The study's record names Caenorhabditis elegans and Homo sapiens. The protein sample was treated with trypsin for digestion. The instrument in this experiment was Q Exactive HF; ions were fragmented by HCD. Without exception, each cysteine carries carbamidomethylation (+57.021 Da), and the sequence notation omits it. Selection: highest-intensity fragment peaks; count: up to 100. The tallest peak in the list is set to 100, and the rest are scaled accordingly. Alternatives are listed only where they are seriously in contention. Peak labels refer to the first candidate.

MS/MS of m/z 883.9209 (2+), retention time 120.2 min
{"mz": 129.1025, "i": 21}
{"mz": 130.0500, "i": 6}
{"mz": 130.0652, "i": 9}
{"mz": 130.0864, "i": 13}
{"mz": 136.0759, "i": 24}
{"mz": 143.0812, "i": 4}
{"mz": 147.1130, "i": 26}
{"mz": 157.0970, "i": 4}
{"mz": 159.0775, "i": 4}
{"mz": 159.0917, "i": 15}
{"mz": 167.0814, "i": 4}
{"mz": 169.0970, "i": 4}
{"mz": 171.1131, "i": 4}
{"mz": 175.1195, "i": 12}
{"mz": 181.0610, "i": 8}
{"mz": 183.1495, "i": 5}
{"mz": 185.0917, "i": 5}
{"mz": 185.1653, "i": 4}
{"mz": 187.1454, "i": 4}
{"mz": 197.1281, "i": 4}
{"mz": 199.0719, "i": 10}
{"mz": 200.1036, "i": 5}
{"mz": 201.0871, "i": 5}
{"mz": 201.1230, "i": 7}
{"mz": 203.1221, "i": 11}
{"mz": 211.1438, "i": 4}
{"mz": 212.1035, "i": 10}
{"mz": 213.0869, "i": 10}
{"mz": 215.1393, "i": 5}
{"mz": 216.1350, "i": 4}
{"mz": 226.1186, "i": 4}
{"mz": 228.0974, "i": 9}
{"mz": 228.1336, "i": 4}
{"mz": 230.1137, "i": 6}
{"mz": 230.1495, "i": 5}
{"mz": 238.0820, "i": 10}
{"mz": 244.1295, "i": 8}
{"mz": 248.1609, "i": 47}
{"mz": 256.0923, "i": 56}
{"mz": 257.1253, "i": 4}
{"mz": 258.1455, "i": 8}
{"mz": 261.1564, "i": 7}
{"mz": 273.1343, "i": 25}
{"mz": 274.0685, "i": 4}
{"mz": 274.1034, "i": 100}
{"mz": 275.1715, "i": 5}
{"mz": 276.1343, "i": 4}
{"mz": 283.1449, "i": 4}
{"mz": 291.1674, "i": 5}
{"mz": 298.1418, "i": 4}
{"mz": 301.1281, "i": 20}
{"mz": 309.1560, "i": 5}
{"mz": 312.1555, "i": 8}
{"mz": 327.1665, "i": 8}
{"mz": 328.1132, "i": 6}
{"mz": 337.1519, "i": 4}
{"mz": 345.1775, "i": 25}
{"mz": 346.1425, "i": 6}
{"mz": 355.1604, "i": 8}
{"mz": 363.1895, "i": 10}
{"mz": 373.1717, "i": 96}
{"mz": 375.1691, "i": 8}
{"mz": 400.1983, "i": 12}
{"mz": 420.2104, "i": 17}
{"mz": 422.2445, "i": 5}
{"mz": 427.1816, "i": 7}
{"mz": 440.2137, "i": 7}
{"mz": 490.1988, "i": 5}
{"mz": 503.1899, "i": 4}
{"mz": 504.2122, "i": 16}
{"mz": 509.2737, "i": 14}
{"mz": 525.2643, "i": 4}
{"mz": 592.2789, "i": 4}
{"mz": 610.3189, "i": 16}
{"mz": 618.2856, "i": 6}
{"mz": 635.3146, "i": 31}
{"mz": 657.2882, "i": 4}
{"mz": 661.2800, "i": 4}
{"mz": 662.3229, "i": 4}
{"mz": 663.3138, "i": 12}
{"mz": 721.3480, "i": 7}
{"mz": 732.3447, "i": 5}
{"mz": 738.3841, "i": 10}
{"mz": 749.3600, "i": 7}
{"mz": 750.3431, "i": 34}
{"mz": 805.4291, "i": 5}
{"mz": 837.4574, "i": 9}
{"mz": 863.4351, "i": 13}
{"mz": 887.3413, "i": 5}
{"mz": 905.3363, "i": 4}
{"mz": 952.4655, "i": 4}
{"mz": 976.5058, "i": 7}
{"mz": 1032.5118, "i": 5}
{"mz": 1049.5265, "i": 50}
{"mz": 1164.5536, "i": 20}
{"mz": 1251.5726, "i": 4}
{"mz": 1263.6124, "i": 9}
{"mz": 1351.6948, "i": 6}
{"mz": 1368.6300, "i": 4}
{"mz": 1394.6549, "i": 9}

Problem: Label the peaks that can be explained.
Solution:
147.1130	y1 +K
275.1715	y2 +Q
422.2445	y3 +F
509.2737	y4 +S
610.3189	y5 +T
738.3841	y6 +Q
952.4655	y8 +DV
1049.5265	y9 +P
525.2643	y9^2
1164.5536	y10 +D
1263.6124	y11 +V
1394.6549	y12 +M
130.0500	b1 +(+42.01)-S
274.1034	b3 +SG
373.1717	b4 +V
504.2122	b5 +M
129.1025	y1-H2O
130.0864	y1-NH3
258.1455	y2-NH3
721.3480	y6-NH3
199.0719	b2-H2O
256.0923	b3-H2O
355.1604	b4-H2O
345.1775	a4
157.0970	int GV
185.0917	int DP-CO
212.1035	int QT-H2O
213.0869	int DP
226.1186	int SGV-H2O
228.1336	int VQ
230.1137	int QT
244.1295	int SGV
276.1343	int FQ
312.1555	int VDP
328.1132	int DPD
346.1425	int MVD
375.1691	int SGVM
427.1816	int VDPD
440.2137	int PDVQ

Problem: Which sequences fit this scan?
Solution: (+42.01)-SSGVMVDPDVQTSFQK
Chance of being right: 99%